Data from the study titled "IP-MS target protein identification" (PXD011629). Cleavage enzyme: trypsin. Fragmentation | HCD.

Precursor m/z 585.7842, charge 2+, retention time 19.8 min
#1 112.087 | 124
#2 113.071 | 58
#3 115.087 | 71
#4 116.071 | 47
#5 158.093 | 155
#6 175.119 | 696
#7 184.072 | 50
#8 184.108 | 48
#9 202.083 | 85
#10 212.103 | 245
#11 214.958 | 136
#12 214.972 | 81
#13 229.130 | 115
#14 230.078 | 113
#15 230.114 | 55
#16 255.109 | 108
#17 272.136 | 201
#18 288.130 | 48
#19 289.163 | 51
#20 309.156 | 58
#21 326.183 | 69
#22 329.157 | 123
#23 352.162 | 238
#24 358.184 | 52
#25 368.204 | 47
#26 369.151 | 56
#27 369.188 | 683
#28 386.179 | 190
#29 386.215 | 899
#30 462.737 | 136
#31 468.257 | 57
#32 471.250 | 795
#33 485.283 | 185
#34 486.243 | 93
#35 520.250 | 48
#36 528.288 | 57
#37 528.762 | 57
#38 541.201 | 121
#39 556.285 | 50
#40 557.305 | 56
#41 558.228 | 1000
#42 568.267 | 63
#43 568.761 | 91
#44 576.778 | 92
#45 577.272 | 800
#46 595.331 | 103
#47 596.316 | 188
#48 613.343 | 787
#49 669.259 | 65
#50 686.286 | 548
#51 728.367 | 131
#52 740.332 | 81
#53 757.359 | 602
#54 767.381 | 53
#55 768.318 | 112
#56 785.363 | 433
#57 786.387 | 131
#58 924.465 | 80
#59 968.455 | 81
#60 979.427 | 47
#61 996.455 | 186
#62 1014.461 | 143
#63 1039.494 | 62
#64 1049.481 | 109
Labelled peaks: {"175.119": "y1 +R", "289.163": "y2 +N", "386.215": "y3 +P", "485.283": "y4 +V", "613.343": "y5 +Q", "728.367": "y6 +D", "471.250": "y8^2+ +RG", "528.762": "y9^2+ +D", "230.078": "b2 +ND", "386.179": "b3 +R", "558.228": "b5 +GD", "686.286": "b6 +Q", "785.363": "b7 +V", "996.455": "b9 +PN", "158.093": "y1-NH3", "272.136": "y2-NH3", "368.204": "y3-H2O", "369.188": "y3-NH3", "468.257": "y4-NH3", "596.316": "y5-NH3", "767.381": "y7-H2O", "924.465": "y8-NH3", "462.737": "y8-NH3^2+", "1039.494": "y9-NH3", "520.250": "y9-NH3^2+", "369.151": "b3-NH3", "541.201": "b5-NH3", "669.259": "b6-NH3", "979.427": "b9-NH3", "202.083": "a2", "358.184": "a3", "757.359": "a7", "968.455": "a9", "576.778": "precursor-H2O^2+", "577.272": "precursor-NH3^2+", "184.108": "int(PN-CO)", "212.103": "int(PN)", "329.157": "int(DRG)", "112.087": "Imm-R-NH3"}
Top hit: NDRGDQVPNR (confidence 0.99)
Chemical formula: C45H75N19O18
Error: +0.1 ppm
Matched intensity: 82%
Backbone bonds with an ion: 9 of 9
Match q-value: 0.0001
Taxon: Homo sapiens